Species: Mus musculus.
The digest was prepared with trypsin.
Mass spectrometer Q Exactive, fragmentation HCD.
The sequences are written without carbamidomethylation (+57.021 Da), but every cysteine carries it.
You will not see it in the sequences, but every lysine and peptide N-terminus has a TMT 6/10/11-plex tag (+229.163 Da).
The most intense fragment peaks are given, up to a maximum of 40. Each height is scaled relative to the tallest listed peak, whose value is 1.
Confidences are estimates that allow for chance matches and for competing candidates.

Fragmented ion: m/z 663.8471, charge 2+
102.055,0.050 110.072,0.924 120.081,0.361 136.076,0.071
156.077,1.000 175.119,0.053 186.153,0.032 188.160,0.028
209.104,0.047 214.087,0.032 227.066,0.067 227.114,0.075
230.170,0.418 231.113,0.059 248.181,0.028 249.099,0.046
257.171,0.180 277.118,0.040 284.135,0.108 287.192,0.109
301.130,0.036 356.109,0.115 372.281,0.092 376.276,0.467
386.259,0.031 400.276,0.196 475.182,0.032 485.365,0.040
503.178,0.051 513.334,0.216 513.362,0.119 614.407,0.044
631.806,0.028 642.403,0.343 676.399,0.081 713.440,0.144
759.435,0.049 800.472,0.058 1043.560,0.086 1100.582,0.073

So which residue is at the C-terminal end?
Residue: histidine (H).

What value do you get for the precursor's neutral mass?
1325.680 Da, obtained as 2 × (m/z − 1.00728).

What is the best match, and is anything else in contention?
GLLEASQDGAH, 99%

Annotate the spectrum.
| m/z | ion |
|---|---|
| 102.06 | imm. E |
| 110.07 | imm. H |
| 156.08 | y_1 |
| 209.10 | y_2-H2O |
| 227.11 | y_2 |
| 230.17 | intact tag |
| 284.14 | y_3 |
| 287.19 | b_1 |
| 372.28 | a_2 |
| 400.28 | b_2 |
| 485.37 | a_3 |
| 513.36 | b_3 |
| 614.41 | a_4 |
| 642.40 | b_4 |
| 713.44 | b_5 |
| 800.47 | b_6 |
| 1043.56 | b_8 |
| 1100.58 | b_9 |